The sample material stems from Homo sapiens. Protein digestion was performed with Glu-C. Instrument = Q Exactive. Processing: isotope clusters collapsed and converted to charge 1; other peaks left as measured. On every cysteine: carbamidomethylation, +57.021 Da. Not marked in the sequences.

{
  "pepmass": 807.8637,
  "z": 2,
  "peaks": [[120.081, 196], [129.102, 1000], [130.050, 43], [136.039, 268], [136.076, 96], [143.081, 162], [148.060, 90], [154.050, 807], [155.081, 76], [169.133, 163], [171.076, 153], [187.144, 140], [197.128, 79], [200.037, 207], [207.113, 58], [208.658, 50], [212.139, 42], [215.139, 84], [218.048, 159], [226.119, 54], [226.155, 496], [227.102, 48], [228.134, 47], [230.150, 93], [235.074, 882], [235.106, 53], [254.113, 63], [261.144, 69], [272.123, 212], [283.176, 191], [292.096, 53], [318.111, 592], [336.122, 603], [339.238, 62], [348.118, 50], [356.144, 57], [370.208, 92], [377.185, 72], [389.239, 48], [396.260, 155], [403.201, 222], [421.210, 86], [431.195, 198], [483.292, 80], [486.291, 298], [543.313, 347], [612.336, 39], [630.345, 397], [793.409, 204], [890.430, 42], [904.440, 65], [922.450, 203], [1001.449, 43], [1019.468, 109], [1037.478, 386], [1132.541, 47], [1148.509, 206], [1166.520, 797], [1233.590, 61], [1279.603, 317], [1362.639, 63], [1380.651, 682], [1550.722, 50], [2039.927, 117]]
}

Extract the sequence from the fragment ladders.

Since the precursor at m/z 807.8637 has charge 2+, its neutral mass is 1613.713 Da.

y ions read from the C-terminal end; the starting point is water plus a proton (19.018):
y1 148.060: +129.042 = E
y2 261.144: +113.084 = L/I
y3 389.239: +128.095 = K
y4 486.291: +97.052 = P
y5 543.313: +57.022 = G
y6 630.345: +87.032 = S
y7 793.409: +163.064 = Y
y8 922.450: +129.041 = E
y9 1037.478: +115.028 = D
y10 1166.520: +129.042 = E
y11 1279.603: +113.083 = L/I
y12 1380.651: +101.048 = T
Remaining mass between the last y ion and MH+: 234.07 = a gap that may be M(+15.99) + S (this step gives no order)

In the b series, reading runs from the N-terminus and begins at a proton (1.007):
b2 235.074: +234.067 = a gap that may be M(+15.99) + S (this step gives no order)
b3 336.122: +101.048 = T

What the steps support is [gap 234.067]TLEDEYSGPKLE; they leave the rest open. L is written for L/I.

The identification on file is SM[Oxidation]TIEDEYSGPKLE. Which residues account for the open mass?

234.067: SM[Oxidation], 234.067 by calculation
The whole peptide comes to 1613.713 Da, against 1613.713 measured.

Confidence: very high
Labelled peaks: y1-18 = 130.050, Imm-Y = 136.076, y1 = 148.060, internal-GP = 155.081, b2-64 = 171.076, internal-TI-28 = 187.144, internal-TI-18 = 197.128, internal-TI = 215.139, internal-PK = 226.155, b2 = 235.074, y2 = 261.144, b3-64 = 272.123, internal-GPK = 283.176, b3-18 = 318.111, b3 = 336.122, internal-PKL = 339.238, internal-SGPK = 370.208, y3 = 389.239, internal-GPKL = 396.260, b4-18 = 431.195, y4 = 486.291, y5 = 543.313, y6-18 = 612.336, y6 = 630.345, y7 = 793.409, y8-18 = 904.440, y8 = 922.450, y9-18 = 1019.468, y9 = 1037.478, y10-18 = 1148.509, y10 = 1166.520, y11 = 1279.603, y12-18 = 1362.639, y12 = 1380.651